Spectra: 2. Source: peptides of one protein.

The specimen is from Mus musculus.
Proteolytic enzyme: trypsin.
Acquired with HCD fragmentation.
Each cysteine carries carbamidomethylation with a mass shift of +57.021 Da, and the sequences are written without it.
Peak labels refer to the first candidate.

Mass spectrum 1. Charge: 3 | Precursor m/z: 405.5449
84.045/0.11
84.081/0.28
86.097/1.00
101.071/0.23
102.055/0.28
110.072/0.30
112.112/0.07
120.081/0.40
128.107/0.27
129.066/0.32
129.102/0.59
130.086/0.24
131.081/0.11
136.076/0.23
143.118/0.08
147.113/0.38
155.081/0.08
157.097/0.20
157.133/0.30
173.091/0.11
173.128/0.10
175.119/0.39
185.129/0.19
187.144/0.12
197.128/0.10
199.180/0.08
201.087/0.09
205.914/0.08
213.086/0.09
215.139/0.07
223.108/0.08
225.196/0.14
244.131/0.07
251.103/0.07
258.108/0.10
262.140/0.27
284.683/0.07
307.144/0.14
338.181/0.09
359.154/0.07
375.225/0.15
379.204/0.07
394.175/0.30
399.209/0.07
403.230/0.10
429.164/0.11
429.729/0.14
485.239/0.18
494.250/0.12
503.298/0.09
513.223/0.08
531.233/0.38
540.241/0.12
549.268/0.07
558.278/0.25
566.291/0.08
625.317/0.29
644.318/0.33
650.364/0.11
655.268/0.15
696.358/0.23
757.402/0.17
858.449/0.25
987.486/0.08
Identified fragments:
  147.113 y1 +K
  307.144 y2 +C
  394.175 y3 +S
  531.233 y4 +H
  644.318 y5 +L
  757.402 y6 +L
  379.204 y6^2
  858.449 y7 +T
  429.729 y7^2
  987.486 y8 +E
  494.250 y8^2
  558.278 y10^2 +GA
  157.097 b2 +VG
  130.086 y1-NH3
  513.223 y4-H2O
  485.239 y8-H2O^2
  549.268 y10-H2O^2
  129.102 a2
  101.071 internal-GA-CO
  129.066 internal-GA
  173.091 internal-AE-CO
  187.144 internal-TL-CO
  197.128 internal-TL-H2O
  201.087 internal-AE
  215.139 internal-TL
  258.108 internal-GAE
  338.181 internal-LHS
  359.154 internal-GAET
  84.045 imm E-H2O
  84.081 imm K-NH3
  86.097 imm L/I
  102.055 imm E
  110.072 imm H
Plausible peptides:
1) VGAETLLHSCK	99%

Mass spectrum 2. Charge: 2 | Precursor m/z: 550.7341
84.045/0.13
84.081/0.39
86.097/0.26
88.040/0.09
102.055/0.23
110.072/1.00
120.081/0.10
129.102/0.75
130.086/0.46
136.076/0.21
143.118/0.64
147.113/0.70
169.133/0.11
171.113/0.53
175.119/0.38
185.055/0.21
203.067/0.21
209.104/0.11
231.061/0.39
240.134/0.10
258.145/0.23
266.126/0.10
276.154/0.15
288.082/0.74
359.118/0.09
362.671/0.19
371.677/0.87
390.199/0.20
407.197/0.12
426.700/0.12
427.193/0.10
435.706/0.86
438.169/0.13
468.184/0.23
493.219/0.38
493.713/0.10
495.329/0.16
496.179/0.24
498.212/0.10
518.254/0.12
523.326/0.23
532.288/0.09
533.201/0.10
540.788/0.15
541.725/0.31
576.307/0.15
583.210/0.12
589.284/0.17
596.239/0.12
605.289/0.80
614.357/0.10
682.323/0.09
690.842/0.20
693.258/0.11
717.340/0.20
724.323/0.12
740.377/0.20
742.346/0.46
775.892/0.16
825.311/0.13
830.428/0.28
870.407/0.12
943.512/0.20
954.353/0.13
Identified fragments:
  147.113 y1 +K
  276.154 y2 +E
  390.199 y3 +N
  518.254 y4 +Q
  605.289 y5 +S
  742.346 y6 +H
  371.677 y6^2
  407.197 y7^2 +A
  870.407 y8 +G
  435.706 y8^2
  493.219 y9^2 +D
  231.061 b2 +DD
  288.082 b3 +G
  359.118 b4 +A
  496.179 b5 +H
  583.210 b6 +S
  825.311 b8 +QN
  954.353 b9 +E
  129.102 y1-H2O
  130.086 y1-NH3
  258.145 y2-H2O
  362.671 y6-H2O^2
  426.700 y8-H2O^2
  427.193 y8-NH3^2
  693.258 b7-H2O
  88.040 a1
  203.067 a2
  468.184 a5
  541.725 precursor-H2O^2
  209.104 internal-AH
  266.126 internal-GAH
  84.045 imm E-H2O
  84.081 imm K-NH3
  102.055 imm E
  110.072 imm H
Plausible peptides:
1) DDGAHSQNEK	99%

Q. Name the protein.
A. Cytosolic non-specific dipeptidase (Cndp2, Q9D1A2).

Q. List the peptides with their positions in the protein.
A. VGAETLLHSCK (291-301), DDGAHSQNEK (441-450).

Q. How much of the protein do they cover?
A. The sequence coverage is 21 of 475 residues, equal to 4%.